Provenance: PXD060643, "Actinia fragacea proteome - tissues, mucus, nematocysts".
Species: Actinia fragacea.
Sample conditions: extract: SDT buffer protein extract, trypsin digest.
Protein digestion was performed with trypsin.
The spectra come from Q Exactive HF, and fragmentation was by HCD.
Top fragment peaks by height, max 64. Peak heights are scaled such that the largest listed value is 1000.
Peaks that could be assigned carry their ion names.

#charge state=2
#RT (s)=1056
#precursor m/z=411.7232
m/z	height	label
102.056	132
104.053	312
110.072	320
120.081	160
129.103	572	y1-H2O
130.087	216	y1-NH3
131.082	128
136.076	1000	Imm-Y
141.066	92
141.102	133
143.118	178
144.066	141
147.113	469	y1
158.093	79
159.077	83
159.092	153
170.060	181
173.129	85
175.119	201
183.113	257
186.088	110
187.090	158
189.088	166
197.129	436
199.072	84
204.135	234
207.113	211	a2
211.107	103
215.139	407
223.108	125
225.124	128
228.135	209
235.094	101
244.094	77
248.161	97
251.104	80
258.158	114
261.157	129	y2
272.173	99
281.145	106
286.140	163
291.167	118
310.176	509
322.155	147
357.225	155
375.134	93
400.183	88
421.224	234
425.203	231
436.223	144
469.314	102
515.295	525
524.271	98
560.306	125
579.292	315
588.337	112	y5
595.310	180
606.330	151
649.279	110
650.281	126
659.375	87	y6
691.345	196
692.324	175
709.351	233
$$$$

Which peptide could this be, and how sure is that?
YADVINK
Certainty: 95%
Not ruled out: -

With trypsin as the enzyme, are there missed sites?
It has none.